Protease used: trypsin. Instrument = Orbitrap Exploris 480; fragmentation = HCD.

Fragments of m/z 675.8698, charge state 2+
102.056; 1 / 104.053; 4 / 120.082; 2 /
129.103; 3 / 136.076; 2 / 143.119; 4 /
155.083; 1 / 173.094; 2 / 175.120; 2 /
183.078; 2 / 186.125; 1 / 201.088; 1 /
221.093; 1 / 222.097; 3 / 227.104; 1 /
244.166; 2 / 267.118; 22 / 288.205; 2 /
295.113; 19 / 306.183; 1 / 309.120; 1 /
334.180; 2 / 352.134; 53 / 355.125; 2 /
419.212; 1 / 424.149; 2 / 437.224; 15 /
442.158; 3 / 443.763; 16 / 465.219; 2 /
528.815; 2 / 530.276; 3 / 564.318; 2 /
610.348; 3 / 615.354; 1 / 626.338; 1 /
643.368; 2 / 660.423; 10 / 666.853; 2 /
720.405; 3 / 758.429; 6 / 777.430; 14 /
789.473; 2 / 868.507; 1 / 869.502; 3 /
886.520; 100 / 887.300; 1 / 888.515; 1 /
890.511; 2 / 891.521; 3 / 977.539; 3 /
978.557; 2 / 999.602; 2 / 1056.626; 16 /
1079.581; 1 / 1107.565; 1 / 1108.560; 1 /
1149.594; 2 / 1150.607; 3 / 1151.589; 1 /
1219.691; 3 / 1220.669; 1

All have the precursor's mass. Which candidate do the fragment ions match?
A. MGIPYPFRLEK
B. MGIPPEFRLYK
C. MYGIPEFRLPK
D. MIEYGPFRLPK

Answer: C
Matched b and y ion counts: 3 for A, 2 for B, 14 for C and 6 for D.

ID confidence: 99%
Assigned peaks: [(886.520, "y7"), (352.134, "b3"), (267.118, "a2"), (295.113, "b2"), (443.763, "y7^2+"), (1056.626, "y9"), (437.224, "a4"), (660.423, "y5"), (104.053, "imm M"), (129.103, "y1-H2O"), (530.276, "int PEFR"), (1219.691, "y10"), (610.348, "y10^2+"), (789.473, "y6"), (136.076, "imm Y"), (528.815, "y9^2+"), (465.219, "b4"), (244.166, "y2"), (999.602, "y8"), (120.082, "imm F"), (334.180, "int YGI"), (221.093, "int YG"), (102.056, "imm E"), (868.507, "y7-H2O"), (1108.560, "b9 iso1"), (1079.581, "a9"), (227.104, "int PE"), (1107.565, "b9")]